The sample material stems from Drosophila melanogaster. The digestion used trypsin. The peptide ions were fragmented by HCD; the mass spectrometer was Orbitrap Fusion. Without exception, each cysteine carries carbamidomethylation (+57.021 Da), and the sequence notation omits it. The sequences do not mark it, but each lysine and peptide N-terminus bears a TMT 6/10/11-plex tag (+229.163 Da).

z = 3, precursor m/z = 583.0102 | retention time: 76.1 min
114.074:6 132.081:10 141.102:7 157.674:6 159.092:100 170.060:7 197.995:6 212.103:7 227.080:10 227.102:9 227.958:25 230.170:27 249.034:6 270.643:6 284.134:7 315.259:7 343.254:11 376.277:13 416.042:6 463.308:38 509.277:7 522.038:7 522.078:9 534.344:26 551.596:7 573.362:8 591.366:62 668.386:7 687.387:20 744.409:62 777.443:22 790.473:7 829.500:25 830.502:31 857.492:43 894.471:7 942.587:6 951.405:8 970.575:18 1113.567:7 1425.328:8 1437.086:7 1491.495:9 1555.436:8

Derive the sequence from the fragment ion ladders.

Since the precursor at m/z 583.0102 has charge 3+, its neutral mass is 1746.009 Da.

The y-ion series, read from the C-terminus, with a start of 19.018 (water plus a proton):
y1 376.277: +357.259 = K(+229.16)
y2 463.308: +87.031 = S
y3 534.344: +71.036 = A
y4 591.366: +57.022 = G
y5 777.443: +186.077 = W
Last y ion to whole peptide (MH+): 969.57 = a gap that this step does not resolve

b series, reading in from the N-terminus, initial value a proton (1.007):
b1 343.254: +342.247 = L/I with the terminal +229.16
b? 687.387: +344.133 = a gap that this step does not resolve
b? 744.409: +57.022 = G
b? 857.492: +113.083 = L/I
b? 970.575: +113.083 = L/I

These singly charged ions give only part of the sequence: L<344.133>GLLWGASK. L = Leu or Ile.

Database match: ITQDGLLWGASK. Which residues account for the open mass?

TQD accounts for the 344.133 gap (calc. 344.133).
The whole peptide comes to 1746.008 Da, against 1746.009 measured.

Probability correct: 99%
Explained peaks: 159.092 = imm. W, 230.170 = cleaved tag, 315.259 = a(1), 343.254 = b(1), 376.277 = y(1), 463.308 = y(2), 534.344 = y(3), 591.366 = y(4), 687.387 = b(4), 744.409 = b(5), 777.443 = y(5), 829.500 = a(6), 857.492 = b(6), 942.587 = a(7), 970.575 = b(7)